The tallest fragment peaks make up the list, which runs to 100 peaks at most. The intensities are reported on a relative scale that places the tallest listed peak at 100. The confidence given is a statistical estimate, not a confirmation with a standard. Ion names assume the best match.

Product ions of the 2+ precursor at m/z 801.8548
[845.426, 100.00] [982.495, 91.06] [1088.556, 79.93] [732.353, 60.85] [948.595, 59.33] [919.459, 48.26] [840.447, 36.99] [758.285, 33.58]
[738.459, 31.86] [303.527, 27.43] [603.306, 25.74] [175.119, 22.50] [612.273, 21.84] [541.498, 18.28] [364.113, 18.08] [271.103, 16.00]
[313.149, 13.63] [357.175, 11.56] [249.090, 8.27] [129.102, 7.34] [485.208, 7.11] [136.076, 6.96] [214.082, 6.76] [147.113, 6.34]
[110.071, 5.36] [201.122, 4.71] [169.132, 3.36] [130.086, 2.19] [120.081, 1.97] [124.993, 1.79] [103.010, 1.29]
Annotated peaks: 110.071 (imm(H)); 136.076 (imm(Y)); 175.119 (y1); 249.090 (b2); 364.113 (b3); 603.306 (y5); 732.353 (y6); 758.285 (b6); 845.426 (y7); 982.495 (y8)
Proposed peptide: [Formyl]-YGDEQHLEEALDR, probability 85%; alternatively none of these, probability 15%
Mods: formylation on the N-terminus
Molecular formula: C67H99N19O27
Precursor error: -0.5 ppm
Intensity explained: 48%
Backbone bonds with an ion: 7 of 12
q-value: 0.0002
Species: Chlamydomonas reinhardtii
Neutral mass: 1601.695 Da

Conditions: Derived from Chlamydomonas reinhardtii. Recorded for this sample: material: cells, membrane-enriched pellet; treatment: control (UV-B blocked); time: 16 h; medium: High Salt Medium. Digestion was done with trypsin. Instrument for these spectra: Q Exactive HF.